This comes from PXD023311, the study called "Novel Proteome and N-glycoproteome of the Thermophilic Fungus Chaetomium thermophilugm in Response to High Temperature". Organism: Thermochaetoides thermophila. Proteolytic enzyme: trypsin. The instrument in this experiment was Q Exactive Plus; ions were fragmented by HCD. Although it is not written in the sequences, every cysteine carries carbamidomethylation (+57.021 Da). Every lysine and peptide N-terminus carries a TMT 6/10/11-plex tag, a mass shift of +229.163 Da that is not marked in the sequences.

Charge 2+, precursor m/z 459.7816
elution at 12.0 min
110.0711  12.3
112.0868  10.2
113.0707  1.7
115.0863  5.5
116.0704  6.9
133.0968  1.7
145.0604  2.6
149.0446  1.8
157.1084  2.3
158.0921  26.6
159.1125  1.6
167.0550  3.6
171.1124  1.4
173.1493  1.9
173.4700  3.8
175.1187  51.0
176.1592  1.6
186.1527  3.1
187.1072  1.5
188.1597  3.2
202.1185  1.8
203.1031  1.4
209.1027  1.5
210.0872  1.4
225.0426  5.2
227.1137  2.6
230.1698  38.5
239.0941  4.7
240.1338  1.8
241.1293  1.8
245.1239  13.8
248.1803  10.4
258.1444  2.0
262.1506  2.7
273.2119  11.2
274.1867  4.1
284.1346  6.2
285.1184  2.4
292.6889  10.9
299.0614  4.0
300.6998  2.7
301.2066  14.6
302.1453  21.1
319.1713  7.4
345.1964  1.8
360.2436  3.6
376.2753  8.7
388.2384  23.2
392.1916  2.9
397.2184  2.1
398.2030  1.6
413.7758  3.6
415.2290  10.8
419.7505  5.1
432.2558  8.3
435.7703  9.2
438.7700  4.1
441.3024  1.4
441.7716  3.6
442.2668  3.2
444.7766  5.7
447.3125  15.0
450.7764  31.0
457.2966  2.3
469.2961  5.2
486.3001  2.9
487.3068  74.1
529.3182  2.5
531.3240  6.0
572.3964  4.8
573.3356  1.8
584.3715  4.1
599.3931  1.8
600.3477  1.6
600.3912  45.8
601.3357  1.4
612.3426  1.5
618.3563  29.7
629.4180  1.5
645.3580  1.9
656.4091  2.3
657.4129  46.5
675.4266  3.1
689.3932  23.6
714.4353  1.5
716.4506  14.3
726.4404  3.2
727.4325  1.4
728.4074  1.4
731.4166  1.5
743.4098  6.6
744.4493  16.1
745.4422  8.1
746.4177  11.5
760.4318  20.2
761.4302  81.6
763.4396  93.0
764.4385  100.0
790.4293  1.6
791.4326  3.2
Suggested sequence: ASVLGSR [99%]
Mods: only the fixed ones
Elemental formula: C36[13C]4H72N11[15N]O12
Matched intensity: 49%
Bonds covered: 6 of 6
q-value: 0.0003
Protein: Large ribosomal subunit protein bL21m (CTHT_0009050, G0S078)
Taxon: Chaetomium thermophilum
Annotated peaks:
112.09	immonium R-NH3
145.06	internal GS
157.11	y1-H2O+
158.09	y1-NH3+
159.11	internal SV-CO
171.11	internal LG
175.12	y1+
187.11	internal SV
230.17	whole tag
240.13	internal LGS-H2O
245.12	y2-NH3+
258.14	internal LGS
262.15	y2+
273.21	a1+
301.21	b1+
302.15	y3-NH3+
319.17	y3+
360.24	a2+
388.24	b2+
415.23	y4-NH3+
432.26	y4+
450.78	parent-H2O++
469.30	b3-H2O+
487.31	b3+
531.32	y5+
572.40	a4+
600.35	y6-H2O+
600.39	b4+
601.34	y6-NH3+
618.36	y6+
629.42	a5+
657.41	b5+
716.45	a6+
726.44	b6-H2O+
744.45	b6+